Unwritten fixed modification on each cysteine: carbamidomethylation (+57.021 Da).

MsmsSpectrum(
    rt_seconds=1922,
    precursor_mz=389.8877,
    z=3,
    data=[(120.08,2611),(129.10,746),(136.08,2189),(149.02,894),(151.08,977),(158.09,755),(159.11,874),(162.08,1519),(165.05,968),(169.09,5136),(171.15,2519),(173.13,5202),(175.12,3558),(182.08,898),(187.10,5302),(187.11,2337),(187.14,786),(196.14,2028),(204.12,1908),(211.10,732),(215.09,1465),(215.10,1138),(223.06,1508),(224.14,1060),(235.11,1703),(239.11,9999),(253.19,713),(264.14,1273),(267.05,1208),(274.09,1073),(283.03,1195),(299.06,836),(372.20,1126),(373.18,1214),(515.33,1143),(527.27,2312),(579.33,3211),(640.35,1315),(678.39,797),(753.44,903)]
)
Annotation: 175.12 -> y1 | 527.27 -> y4 | 264.14 -> y4++ | 640.35 -> y5 | 753.44 -> y6 | 158.09 -> y1-NH3 | 372.20 -> y3-H2O | 373.18 -> y3-NH3 | 187.10 -> y3-NH3++ | 173.13 -> a2
Peptide matches:
1) SIDVLLHQSR, probability 0.85
Chemical formula: C50H86N16O16; Calculated monoisotopic mass: 1166.6408 Da; Share of listed intensity explained: 30%; Backbone bonds with an ion: 4 of 9; Organism: Homo sapiens; Neutral mass: 1166.641 Da; Peptide ends: one end was not made by the enzyme; Order not shown by the fragments: S1-V4, H7-S9

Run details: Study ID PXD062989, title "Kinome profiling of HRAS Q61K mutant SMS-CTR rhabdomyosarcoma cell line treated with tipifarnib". The sample under study is from Homo sapiens. Sample details: strain: SMS-CTR; material: rhabdomyosarcoma cell line; genotype: HRAS Q61K mutant; extract: multiplexed kinase inhibitor bead enrichment. Digest: trypsin. Run on Q Exactive HF, fragmented with HCD.